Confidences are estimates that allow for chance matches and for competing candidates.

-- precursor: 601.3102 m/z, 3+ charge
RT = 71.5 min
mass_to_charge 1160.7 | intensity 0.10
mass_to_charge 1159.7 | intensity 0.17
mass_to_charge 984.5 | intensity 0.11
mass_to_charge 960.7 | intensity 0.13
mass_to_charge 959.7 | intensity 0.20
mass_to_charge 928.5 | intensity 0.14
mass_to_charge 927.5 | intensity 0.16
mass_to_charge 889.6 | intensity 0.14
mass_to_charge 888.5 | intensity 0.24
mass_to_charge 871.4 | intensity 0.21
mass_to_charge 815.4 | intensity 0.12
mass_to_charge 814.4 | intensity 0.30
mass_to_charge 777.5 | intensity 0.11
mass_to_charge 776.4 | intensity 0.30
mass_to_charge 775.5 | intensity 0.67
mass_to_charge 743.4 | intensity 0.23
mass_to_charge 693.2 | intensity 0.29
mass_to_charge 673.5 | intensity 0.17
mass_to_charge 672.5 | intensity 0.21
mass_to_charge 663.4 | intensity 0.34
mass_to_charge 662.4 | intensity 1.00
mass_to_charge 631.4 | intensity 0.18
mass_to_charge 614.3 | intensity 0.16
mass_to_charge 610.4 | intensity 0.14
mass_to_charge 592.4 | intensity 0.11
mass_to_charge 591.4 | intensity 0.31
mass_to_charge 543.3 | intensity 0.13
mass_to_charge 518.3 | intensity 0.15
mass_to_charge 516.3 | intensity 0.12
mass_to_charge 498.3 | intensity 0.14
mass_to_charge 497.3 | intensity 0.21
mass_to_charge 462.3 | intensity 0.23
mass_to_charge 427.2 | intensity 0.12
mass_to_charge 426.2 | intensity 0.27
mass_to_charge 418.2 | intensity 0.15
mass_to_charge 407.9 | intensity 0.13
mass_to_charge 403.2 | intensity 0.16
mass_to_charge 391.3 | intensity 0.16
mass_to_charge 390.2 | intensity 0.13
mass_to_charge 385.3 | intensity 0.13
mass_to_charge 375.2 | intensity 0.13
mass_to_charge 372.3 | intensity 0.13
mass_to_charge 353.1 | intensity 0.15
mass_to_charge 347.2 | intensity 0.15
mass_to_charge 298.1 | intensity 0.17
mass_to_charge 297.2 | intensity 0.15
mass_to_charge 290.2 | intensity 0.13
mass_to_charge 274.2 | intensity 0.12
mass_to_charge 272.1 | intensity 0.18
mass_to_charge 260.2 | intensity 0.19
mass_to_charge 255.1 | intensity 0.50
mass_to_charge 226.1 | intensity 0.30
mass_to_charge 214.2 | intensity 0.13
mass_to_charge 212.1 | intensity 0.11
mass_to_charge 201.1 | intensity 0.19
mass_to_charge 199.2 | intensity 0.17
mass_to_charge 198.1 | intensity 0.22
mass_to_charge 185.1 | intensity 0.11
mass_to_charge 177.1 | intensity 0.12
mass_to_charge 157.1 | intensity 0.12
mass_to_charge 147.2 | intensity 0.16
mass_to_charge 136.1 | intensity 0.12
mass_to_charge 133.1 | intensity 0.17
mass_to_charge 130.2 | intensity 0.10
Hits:
  [Carbamyl]-GPGYPQAEALLAEAMLK (prob. 90%)
Calculated monoisotopic mass: 1800.9080 Da; Mass error: +0.4 ppm; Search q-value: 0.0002; Protein: Endophilin-A1 (Sh3gl2, Q62420); Residues whose order the peaks leave open: G1-P2, P5-Q6, A7-E8
Peaks accounted for: {"y1": 147.2, "y2": 260.2, "y3": 391.3, "y4": 462.3, "y5": 591.4, "y6": 662.4, "y7": 775.5, "y8": 888.5, "y9": 959.7, "y11": 1159.7, "y13 2+": 693.2, "b2": 198.1, "b3": 255.1, "b4": 418.2, "a4": 390.2, "imm. Y": 136.1, "y5 13C": 592.4, "y6 13C": 663.4, "y7 13C": 776.4, "y8 13C": 889.6, "y9 13C": 960.7, "y11 13C": 1160.7}

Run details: The origin of the sample is Mus musculus. Proteolysis: trypsin. Instrument and fragmentation method: Orbitrap Fusion ETD, HCD. Fragment masses are of low resolution, good to about 0.5 m/z.